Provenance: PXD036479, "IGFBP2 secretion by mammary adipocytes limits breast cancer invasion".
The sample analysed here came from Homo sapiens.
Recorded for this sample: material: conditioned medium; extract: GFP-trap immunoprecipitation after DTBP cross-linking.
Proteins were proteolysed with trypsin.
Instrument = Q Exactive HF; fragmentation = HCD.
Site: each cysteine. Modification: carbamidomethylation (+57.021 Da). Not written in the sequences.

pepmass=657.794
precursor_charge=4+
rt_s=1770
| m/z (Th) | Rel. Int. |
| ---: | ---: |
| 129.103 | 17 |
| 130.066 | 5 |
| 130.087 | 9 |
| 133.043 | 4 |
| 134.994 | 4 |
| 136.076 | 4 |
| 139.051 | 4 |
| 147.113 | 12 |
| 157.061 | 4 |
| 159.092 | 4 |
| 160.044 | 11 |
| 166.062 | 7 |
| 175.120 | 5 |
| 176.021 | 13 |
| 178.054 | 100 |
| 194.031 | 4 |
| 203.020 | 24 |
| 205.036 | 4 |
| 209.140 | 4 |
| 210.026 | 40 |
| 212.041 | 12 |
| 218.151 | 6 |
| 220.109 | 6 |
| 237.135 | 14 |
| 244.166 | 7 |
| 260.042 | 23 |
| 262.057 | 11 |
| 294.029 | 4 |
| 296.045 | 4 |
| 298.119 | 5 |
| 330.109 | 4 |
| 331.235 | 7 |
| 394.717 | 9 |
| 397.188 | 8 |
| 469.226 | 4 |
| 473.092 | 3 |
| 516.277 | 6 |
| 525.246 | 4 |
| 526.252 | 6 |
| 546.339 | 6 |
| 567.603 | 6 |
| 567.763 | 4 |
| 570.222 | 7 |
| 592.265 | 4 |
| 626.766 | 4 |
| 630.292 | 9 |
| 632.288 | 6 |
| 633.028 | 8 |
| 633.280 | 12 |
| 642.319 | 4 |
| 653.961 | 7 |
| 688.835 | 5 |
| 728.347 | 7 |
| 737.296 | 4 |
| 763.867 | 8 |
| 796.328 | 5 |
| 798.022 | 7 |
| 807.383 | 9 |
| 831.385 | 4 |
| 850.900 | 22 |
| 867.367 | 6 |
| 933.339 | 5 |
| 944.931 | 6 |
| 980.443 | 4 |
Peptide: VHKECCH[+15.9949]GDLLECADDRADLAK - 0.40
Fragment assignments:
129.103  y1-H2O
130.087  y1-NH3
133.043  imm. C(cam)
147.113  y1
209.140  a2
218.151  y2
237.135  b2
331.235  y3
394.717  y7^2
567.763  y10^2
570.222  b9^2
626.766  b10^2
632.288  y11^2
633.028  y21^4
633.280  y21^4 M+1
688.835  y12^2
796.328  b6-H2O
798.022  y20^3